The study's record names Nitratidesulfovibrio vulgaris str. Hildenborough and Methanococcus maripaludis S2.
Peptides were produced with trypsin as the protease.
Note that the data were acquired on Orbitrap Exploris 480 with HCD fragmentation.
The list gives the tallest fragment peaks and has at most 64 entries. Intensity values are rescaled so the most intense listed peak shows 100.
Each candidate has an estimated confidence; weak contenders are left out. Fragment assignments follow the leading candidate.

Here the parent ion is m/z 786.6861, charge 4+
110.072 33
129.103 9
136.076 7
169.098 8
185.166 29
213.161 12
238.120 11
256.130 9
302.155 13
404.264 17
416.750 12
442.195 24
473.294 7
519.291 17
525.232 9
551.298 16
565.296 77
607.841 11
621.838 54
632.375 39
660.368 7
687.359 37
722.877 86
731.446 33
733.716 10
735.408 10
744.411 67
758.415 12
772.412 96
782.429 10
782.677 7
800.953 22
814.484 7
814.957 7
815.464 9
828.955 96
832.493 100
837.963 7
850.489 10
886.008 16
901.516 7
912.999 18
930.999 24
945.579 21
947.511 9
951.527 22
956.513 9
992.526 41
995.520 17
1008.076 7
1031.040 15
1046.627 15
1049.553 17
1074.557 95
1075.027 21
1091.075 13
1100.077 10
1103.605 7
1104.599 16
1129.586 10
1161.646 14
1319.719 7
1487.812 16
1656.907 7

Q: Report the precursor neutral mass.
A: The neutral mass is 3142.715 Da, from (m/z − 1.00728) × 4.

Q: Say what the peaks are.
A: 404.264 (y3 +RTK), 519.291 (y4 +D), 632.375 (y5 +L), 731.446 (y6 +V), 832.493 (y7 +T), 416.750 (y7++), 945.579 (y8 +I), 473.294 (y8++), 1046.627 (y9 +T), 1161.646 (y10 +D), 1319.719 (y12 +SA), 660.368 (y12++), 1487.812 (y14 +PA), 744.411 (y14++), 800.953 (y15++ +L), 850.489 (y16++ +V), 886.008 (y17++ +A), 951.527 (y18++ +M), 1008.076 (y19++ +L), 758.415 (y27++++), 992.526 (b8), 1129.586 (b9 +H), 565.296 (b9++), 621.838 (b10++ +L), 687.359 (b11++ +M), 722.877 (b12++ +A), 772.412 (b13++ +V), 1656.907 (b14 +L), 828.955 (b14++), 912.999 (b16++ +PA), 956.513 (b17++ +S), 1049.553 (b19++ +AD), 1100.077 (b20++ +T), 733.716 (b20+++), 129.103 (y1-H2O), 814.484 (y7-H2O), 815.464 (y7-NH3), 607.841 (y11-H2O++), 735.408 (y14-H2O++), 947.511 (b17-H2O++), 1091.075 (b20-H2O++), 782.429 (precursor-NH3++++), 169.098 (internal PA), 185.166 (internal VL-CO), 213.161 (internal VL), 238.120 (internal PAS-H2O), 256.130 (internal PAS), 302.155 (internal MAV), 442.195 (internal PASAD), 110.072 (imm H), 136.076 (imm Y), 782.677 (precursor-NH3++++ isotope)

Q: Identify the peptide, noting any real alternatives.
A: LYRPFSVEHLMAVLPASADTITVLDRTK
Certainty: very strong